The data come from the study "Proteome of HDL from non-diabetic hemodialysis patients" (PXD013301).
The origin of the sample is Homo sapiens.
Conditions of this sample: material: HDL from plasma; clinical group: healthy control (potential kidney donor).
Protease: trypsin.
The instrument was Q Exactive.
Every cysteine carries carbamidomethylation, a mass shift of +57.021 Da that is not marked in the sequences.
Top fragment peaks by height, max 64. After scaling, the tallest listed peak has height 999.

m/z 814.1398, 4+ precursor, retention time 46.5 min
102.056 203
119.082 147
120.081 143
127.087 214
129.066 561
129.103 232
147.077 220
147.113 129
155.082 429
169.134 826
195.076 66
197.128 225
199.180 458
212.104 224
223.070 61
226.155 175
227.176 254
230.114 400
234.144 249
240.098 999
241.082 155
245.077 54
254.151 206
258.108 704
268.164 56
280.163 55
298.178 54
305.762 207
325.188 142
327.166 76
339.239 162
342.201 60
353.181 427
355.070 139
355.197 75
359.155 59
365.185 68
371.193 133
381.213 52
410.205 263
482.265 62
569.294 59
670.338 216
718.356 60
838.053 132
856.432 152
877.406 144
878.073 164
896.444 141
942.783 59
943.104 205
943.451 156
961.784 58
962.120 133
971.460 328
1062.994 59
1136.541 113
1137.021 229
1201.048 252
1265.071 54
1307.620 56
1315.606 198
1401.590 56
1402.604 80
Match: EQLGPVTQEFW(diox)DNLEKETEGLRQEMSK
Assignment confidence: good, 85%
Could also be: another sequence or form, speculative, 15%
Formula: C139H217N37O51S; Monoisotopic mass: 3252.5245 Da; Precursor error: +1.7 ppm; Intensity explained: 62%; Bonds covered: 15 of 26; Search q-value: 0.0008; Protein: Apolipoprotein A-I (APOA1, P02647); Species: Homo sapiens; Measured neutral mass: 3252.530 Da
Fragment ions: 102.056 = a1, 120.081 = immonium F, 127.087 = internal GP-CO, 129.103 = y1-H2O, 147.113 = y1, 155.082 = internal GP, 169.134 = internal PV-CO, 197.128 = internal PV, 230.114 = a2, 234.144 = y2, 240.098 = b2-H2O, 241.082 = b2-NH3, 254.151 = internal GPV, 258.108 = b2, 268.164 = internal LGP, 280.163 = internal PVT-H2O, 298.178 = internal PVT, 353.181 = b3-H2O, 355.197 = internal GPVT, 359.155 = internal TQE, 365.185 = y3, 371.193 = b3, 410.205 = b4-H2O, 718.356 = y12++, 877.406 = y21+++, 878.073 = b22+++, 896.444 = y15++, 942.783 = y23+++, 961.784 = y24+++, 962.120 = y24+++ 13C, 1062.994 = y17++, 1136.541 = y18++, 1201.048 = y19++, 1265.071 = y20++, 1307.620 = y11, 1315.606 = y21++